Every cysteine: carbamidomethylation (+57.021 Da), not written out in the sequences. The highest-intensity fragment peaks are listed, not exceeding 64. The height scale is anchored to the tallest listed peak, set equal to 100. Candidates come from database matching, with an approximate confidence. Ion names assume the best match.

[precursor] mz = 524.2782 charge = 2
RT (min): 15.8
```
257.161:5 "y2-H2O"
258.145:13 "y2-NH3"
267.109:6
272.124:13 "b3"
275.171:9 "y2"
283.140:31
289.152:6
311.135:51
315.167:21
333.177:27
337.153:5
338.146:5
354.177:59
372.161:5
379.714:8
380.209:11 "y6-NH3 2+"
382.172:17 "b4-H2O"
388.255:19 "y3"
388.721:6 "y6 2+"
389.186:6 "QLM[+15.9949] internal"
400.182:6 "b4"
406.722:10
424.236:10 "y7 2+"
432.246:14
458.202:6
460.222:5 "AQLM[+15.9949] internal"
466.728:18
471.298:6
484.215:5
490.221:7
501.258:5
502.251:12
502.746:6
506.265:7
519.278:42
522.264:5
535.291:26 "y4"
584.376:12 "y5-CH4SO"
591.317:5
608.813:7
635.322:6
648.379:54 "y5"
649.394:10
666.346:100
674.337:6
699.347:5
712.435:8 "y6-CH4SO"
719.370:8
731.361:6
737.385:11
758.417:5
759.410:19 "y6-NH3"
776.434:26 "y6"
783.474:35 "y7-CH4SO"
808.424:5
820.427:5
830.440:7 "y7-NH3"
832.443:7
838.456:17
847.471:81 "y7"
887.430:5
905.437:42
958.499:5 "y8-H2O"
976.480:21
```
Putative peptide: AEAQLM[+15.9949]LQK
Confidence: 99%
Calculated mass: 1046.5430 Da; Precursor error: -1.1 ppm; Share of listed intensity explained: 38%; Bonds covered: 6 of 8; Protein: Uncharacterized protein (MXAN_2457, Q1D9J3); Residues: 40-48; Order taken from the database: A1-E2, Q8-K9

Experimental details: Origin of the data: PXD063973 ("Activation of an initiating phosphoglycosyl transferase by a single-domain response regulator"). Source species: Myxococcus xanthus DK 1622. The sample: strain: DK1622 background; material: cells. Digested with trypsin. Spectra were recorded on Orbitrap Exploris 480 using HCD fragmentation.